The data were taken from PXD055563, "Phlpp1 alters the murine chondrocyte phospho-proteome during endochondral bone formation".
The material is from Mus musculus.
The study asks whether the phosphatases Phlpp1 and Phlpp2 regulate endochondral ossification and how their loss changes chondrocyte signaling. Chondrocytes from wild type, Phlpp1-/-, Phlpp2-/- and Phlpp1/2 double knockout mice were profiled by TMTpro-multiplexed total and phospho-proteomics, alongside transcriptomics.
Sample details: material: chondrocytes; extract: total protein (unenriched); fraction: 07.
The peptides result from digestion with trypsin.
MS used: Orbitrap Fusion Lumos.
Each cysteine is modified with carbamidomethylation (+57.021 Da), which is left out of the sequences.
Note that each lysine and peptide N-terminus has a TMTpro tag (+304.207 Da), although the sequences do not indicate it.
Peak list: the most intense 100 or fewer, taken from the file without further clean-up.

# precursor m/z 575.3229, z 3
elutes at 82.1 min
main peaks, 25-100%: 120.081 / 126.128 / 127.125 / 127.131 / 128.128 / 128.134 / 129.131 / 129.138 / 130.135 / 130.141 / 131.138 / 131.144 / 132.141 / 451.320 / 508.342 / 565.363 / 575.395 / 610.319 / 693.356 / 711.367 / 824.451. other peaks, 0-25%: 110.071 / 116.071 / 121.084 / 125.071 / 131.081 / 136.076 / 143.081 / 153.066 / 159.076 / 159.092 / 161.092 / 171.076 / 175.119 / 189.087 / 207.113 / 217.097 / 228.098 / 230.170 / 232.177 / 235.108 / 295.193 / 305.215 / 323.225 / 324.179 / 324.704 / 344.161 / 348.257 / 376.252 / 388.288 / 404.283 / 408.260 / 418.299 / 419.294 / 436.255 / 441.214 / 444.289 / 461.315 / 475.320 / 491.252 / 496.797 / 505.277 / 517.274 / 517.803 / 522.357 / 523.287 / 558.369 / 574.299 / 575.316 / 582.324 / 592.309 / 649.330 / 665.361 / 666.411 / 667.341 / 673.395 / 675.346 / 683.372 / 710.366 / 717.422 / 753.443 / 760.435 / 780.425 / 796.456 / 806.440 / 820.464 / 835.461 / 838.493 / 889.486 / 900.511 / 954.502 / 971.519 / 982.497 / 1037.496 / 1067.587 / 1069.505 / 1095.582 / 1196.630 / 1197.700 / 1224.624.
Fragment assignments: 451.320 y1, 508.342 y2, 565.363 y3, 666.411 y4, 753.443 y5, 900.511 y6, 436.255 b1, 523.287 b2, 610.319 b3, 711.367 b4, 824.451 b5, 971.519 b6, 324.704 y4-H2O^2, 505.277 b2-H2O, 592.309 b3-H2O, 693.356 b4-H2O, 806.440 b5-H2O, 408.260 a1, 582.324 a3, 683.372 a4, 796.456 a5, 131.081 int TG-CO, 159.076 int TG, 161.092 int ST-CO, 171.076 int ST-H2O, 189.087 int ST, 207.113 int FS-CO, 217.097 int FS-H2O, 235.108 int FS, 120.081 Imm-F, 305.215 cleaved tag, 126.128 reporter ion, 127.125 reporter ion, 127.131 reporter ion, 128.128 reporter ion, 128.134 reporter ion, 129.131 reporter ion, 129.138 reporter ion, 130.135 reporter ion, 130.141 reporter ion, 131.138 reporter ion, 131.144 reporter ion, 132.141 reporter ion, 121.084 Imm-F iso1
Peptide call: MSSTIFSTGGK
Conf.: very strong, 99%
PTMs: only the fixed ones | Chemical formula: C63[13C]14H128N14[15N]4O23S | Monoisotopic mass: 1722.9472 Da | Matched intensity: 76% | Protein match: Serine/threonine-protein kinase PAK 2 (Pak2, Q8CIN4) | Position in protein: 18-28 | Protein's organism: Mus musculus | Measured neutral mass: 1722.947 Da